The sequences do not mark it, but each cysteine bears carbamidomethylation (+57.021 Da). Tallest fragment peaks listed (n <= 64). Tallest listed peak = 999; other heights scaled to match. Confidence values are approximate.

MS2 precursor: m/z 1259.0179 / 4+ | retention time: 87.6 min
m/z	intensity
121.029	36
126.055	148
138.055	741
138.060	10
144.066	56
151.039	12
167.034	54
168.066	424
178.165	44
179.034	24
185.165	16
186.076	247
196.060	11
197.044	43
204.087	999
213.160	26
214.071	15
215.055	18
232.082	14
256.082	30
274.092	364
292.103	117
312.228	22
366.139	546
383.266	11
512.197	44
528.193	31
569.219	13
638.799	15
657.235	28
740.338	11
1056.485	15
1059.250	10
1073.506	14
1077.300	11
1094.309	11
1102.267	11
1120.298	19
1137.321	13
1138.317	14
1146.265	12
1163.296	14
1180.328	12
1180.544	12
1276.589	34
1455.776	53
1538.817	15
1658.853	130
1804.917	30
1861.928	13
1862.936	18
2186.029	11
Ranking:
1. VLVAPPSEEAN(HexNAc7Hex7Fuc1NeuAc3)TTK picked at isotope +2 (prob. 90%)
Mods: an N-glycan of composition HexNAc7Hex7Fuc1NeuAc3 on N11
Molecular formula: C200H328N26O121
Theoretical neutral mass: 5030.0312 Da
Intensity explained: 85%
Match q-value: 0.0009
Peak labels: HexNAc at 204.087, HexNAc fragment at 138.055, HexHexNAc at 366.139, HexNAc-2H2O at 168.066, NeuAc-H2O at 274.092, HexNAc-H2O at 186.076, Y1 at 1658.853, NeuAc at 292.103, HexNAc fragment at 144.066, Y0 at 1455.776, HexHexNAcFuc at 512.197, Hex2HexNAc at 528.193, Y1+Fuc at 1804.917, HexHexNAcNeuAc at 657.235, b2 at 213.160, b3 at 312.228, Y2 isotope at 1862.936, a2 at 185.165, y10-NH3 at 1056.485, y10 at 1073.506, Y2 at 1861.928, b4 at 383.266, Y4 at 2186.029

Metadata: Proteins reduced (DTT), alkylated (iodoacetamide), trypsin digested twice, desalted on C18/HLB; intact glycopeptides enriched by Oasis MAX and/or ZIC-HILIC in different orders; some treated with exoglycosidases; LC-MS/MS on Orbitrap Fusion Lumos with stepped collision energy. Sample conditions: organism: Mus musculus; material: brain; treatment: untreated; extract: C18 desalting, MAX then HILIC glycopeptide enrichment. Proteins were proteolysed with trypsin. These are HCD spectra acquired on Orbitrap Fusion Lumos.